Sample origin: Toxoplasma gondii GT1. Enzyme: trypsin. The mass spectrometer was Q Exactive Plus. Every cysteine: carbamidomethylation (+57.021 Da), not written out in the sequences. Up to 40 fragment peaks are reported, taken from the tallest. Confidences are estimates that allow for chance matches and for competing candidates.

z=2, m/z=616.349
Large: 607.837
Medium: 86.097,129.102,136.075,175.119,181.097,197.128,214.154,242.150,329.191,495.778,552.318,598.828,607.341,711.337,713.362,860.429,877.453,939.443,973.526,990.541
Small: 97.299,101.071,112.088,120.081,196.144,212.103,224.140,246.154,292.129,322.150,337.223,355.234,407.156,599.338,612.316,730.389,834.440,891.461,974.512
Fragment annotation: 175.119 = y1, 329.191 = y3, 730.389 = y7, 877.453 = y8, 990.541 = y9, 495.778 = y9++, 552.318 = y10++, 242.150 = b2, 355.234 = b3, 612.316 = y6-NH3, 713.362 = y7-NH3, 860.429 = y8-NH3, 973.526 = y9-NH3, 224.140 = b2-H2O, 337.223 = b3-H2O, 101.071 = a1, 214.154 = a2, 607.341 = prec-H2O++, 607.837 = prec-NH3++, 86.097 = Imm-L/I, 112.088 = Imm-R-NH3, 120.081 = Imm-F
Sequence: QILFTGSRPGR 99%
Modified residues: none; Formula: C54H90N18O15; Calculated monoisotopic mass: 1230.6833 Da; Matched intensity: 72%; Bonds covered: 6 of 10; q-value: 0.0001; Protein match: Microneme protein MIC2 (TGGT1_201780, A0A125YK19); Taxon: Toxoplasma gondii; Precursor neutral mass: 1230.683 Da